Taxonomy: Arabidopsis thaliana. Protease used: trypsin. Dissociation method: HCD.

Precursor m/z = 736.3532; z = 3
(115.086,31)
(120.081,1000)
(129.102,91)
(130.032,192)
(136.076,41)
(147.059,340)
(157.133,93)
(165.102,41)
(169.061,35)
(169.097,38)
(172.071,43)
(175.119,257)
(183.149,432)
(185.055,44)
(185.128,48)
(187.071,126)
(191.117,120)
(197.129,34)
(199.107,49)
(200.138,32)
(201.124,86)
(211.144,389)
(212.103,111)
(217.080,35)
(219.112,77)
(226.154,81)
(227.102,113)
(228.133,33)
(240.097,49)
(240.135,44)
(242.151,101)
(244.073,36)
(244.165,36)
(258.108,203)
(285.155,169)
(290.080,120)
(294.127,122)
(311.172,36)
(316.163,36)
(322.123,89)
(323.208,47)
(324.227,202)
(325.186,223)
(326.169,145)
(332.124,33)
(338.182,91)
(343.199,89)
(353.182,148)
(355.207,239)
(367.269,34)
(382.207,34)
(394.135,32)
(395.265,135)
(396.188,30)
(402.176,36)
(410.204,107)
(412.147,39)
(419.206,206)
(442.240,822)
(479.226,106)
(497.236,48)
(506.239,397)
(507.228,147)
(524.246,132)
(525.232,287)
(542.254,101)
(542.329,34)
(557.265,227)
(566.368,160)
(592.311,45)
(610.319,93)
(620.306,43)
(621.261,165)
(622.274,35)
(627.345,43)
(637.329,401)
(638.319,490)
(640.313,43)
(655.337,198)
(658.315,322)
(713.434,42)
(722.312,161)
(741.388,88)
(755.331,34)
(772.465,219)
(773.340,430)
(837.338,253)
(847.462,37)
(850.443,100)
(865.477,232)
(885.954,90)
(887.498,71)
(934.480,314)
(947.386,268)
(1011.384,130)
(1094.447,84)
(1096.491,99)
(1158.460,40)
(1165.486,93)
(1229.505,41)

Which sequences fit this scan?
EGALGNIPIIAFC[+71.0371]DTDSPM[+15.9949]R, probability 90%

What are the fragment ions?
immonium F = 120.08, b2-H2O = 169.06, y1 = 175.12, b2 = 187.07, b3-H2O = 240.10, internal GAL = 242.15, b3 = 258.11, internal LGN = 285.16, internal IPI = 324.23, internal NIP = 325.19, internal SPM[+15.9949] = 332.12, b4-H2O = 353.18, y3-CH4SO = 355.21, internal GNIP = 382.21, internal PIIA = 395.27, y3-NH3 = 402.18, b5-H2O = 410.20, y3 = 419.21, y4-CH4SO = 442.24, y4 = 506.24, b6-H2O = 524.25, b6-NH3 = 525.23, b6 = 542.25, internal PIIAF = 542.33, y5-CH4SO = 557.27, y5 = 621.26, a7 = 627.35, b7-H2O = 637.33, b7-NH3 = 638.32, b7 = 655.34, y6-CH4SO = 658.32, y6 = 722.31, y7-CH4SO = 773.34, y7 = 837.34, b9-H2O = 847.46, b9 = 865.48, y8-CH4SO = 947.39, y8 = 1011.38, y9 = 1158.46, y10-CH4SO = 1165.49, y10 = 1229.51

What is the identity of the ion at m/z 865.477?
The peak at m/z 865.477 is the ion b9, which here means the first 9 residues (EGALGNIPI), charge 1+.

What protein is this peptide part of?
Small ribosomal subunit protein uS2z (RPSaA, Q08682), residues 140 to 159; it is shared, with other genes numbering 1.

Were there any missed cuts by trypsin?
Zero.